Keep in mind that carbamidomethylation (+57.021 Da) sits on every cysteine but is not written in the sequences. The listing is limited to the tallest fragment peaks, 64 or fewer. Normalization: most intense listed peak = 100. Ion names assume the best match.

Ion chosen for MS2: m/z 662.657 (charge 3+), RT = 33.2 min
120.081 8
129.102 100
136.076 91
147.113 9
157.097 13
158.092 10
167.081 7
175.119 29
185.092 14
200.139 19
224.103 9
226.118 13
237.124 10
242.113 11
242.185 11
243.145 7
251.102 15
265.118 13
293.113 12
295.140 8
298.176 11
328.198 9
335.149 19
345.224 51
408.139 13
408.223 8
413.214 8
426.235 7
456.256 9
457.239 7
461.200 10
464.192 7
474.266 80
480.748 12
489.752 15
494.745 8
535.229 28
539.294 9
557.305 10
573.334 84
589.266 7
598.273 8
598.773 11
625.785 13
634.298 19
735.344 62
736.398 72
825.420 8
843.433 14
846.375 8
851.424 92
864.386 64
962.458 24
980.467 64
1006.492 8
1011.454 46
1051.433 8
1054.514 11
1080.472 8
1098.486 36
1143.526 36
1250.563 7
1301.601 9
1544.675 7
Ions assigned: {"y7": 851.424, "Imm-Y": 136.076, "y5": 573.334, "y4": 474.266, "y6": 736.398, "y8": 980.467, "y3": 345.224, "y9": 1143.526, "y1": 175.119, "y8-H2O": 962.458, "b2": 200.139, "b8": 843.433, "b11(2+)": 625.785, "int(TY)": 265.118, "int(YED)": 408.139, "int(YE)": 293.113, "b5": 557.305, "int(TY-CO)": 237.124, "y1-NH3": 158.092, "y4-H2O": 456.256, "y11": 1301.601, "b5-H2O": 539.294, "y3-NH3": 328.198, "b8-H2O": 825.420, "b8-H2O(2+)": 413.214, "b9": 1006.492, "b9-H2O(2+)": 494.745, "y13": 1544.675, "y4-NH3": 457.239, "int(KN)": 243.145, "b11": 1250.563}
Ranking:
- AKNKDQGTYEDYVEGLR (98%)
Mods: none; Molecular formula: C85H132N24O31; Backbone bonds with an ion: 12 of 16; Measured neutral mass: 1984.949 Da; Order not shown by the fragments: A1-K2, N3-K4, G7-T8, G15-L16

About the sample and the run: Sample source (organism): Homo sapiens. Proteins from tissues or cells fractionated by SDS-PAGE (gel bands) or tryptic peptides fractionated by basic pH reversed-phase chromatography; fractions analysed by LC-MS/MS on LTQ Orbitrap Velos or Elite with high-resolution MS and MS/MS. Experimental condition: clinical group: histologically normal; time: adult; material: natural killer cells; extract: basic reversed-phase peptide fractionation; method: basic reversed-phase fractionation, LTQ Orbitrap Elite; fraction: 21. The method of fragmentation was HCD.